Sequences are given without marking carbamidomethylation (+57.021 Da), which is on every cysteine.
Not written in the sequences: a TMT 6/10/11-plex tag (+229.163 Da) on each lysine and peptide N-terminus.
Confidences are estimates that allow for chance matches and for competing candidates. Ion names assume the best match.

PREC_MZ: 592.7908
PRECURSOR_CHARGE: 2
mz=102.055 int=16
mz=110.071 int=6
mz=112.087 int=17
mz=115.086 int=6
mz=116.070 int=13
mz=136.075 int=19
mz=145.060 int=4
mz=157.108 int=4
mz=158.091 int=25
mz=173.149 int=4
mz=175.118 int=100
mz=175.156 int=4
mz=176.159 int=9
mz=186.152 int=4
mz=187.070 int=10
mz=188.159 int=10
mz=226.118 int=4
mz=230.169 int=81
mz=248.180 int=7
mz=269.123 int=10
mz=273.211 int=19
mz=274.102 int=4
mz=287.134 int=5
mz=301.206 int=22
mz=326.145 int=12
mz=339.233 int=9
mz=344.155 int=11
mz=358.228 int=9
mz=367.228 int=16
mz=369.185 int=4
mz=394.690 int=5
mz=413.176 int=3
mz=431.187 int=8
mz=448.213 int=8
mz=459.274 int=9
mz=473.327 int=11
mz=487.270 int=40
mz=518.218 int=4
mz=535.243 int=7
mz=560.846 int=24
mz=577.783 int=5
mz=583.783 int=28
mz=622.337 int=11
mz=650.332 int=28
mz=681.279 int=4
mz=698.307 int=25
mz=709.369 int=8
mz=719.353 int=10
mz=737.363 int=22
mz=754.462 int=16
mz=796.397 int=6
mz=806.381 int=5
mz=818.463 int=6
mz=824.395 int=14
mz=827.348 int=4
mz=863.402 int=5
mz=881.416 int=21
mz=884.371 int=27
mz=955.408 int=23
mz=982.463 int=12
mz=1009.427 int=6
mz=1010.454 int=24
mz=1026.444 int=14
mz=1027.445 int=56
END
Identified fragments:
175.12 → y1 +R
448.21 → y4 +SGE
535.24 → y5 +S
698.31 → y6 +Y
827.35 → y7 +E
884.37 → y8 +G
301.21 → b1 +A
358.23 → b2 +G
487.27 → b3 +E
650.33 → b4 +Y
737.36 → b5 +S
824.40 → b6 +S
881.42 → b7 +G
1010.45 → b8 +E
157.11 → y1-H2O
158.09 → y1-NH3
287.13 → y2-NH3
344.16 → y3-NH3
431.19 → y4-NH3
518.22 → y5-NH3
681.28 → y6-NH3
719.35 → b5-H2O
806.38 → b6-H2O
863.40 → b7-H2O
273.21 → a1
459.27 → a3
622.34 → a4
709.37 → a5
796.40 → a6
982.46 → a8
583.78 → prec-H2O²⁺
145.06 → int. SG
187.07 → int. GE
274.10 → int. SGE
102.06 → immonium E
112.09 → immonium R-NH3
136.08 → immonium Y
230.17 → intact tag
Interpretation: AGEYSSGER (99%)
Mods: only the fixed ones
Calculated monoisotopic mass: 1183.5672 Da
Mass error: -0.1 ppm
Intensity explained: 70%
Protein's organism: Nematostella vectensis
Order taken from the database: none

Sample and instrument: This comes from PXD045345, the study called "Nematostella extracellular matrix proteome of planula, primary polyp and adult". Sample origin: Nematostella vectensis. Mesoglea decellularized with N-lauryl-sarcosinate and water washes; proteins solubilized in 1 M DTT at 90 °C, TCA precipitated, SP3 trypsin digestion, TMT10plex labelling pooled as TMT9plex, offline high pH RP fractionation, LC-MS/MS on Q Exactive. Experimental condition: material: decellularized mesoglea (extracellular matrix). Protease for the digest: trypsin. Source instrument: Q Exactive.